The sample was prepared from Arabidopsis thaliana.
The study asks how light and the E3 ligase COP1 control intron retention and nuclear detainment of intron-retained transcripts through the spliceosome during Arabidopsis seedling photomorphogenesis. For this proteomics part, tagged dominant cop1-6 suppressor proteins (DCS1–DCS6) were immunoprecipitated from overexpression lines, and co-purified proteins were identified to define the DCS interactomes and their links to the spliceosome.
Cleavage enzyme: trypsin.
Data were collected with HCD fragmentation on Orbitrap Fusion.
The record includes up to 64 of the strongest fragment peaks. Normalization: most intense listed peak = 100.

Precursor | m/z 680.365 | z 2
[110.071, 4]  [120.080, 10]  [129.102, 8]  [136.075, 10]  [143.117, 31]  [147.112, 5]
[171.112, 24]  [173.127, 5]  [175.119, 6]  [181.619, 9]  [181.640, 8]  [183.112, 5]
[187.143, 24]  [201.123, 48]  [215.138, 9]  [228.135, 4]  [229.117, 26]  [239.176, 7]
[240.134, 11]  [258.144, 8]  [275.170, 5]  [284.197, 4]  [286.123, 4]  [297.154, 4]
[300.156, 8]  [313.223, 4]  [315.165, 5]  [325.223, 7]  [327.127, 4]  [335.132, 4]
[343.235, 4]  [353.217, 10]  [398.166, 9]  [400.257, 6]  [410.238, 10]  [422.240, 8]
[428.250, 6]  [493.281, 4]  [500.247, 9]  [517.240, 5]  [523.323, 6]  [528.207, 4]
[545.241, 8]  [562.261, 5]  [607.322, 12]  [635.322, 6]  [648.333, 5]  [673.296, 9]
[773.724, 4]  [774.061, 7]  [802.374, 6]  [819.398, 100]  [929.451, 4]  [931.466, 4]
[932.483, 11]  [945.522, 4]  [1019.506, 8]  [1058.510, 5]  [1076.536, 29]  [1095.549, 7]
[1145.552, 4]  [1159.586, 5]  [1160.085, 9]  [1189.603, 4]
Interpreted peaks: 120.080 imm. F, 129.102 y1-18, 143.117 a2, 147.112 y1, 171.112 b2, 173.127 internal SI-28, 183.112 internal SI-18, 201.123 internal SI, 258.144 y2-17, 275.170 y2, 284.197 b3, 327.127 internal PDN, 398.166 internal PDNA, 400.257 a5, 410.238 b5-18, 422.240 y3, 428.250 b5, 493.281 y4, 523.323 b6-18, 607.322 y5, 673.296 internal PDNAFQ, 802.374 y7-17, 819.398 y7, 932.483 y8, 1019.506 y9, 1058.510 y10-18, 1076.536 y10, 1189.603 y11
Call: GLLGSIPDNAFQK
Assignment confidence: very strong, 99%
Molecular formula: C61H98N16O19
Calculated monoisotopic mass: 1358.7194 Da
Order taken from the database: G1-L2, P7-D8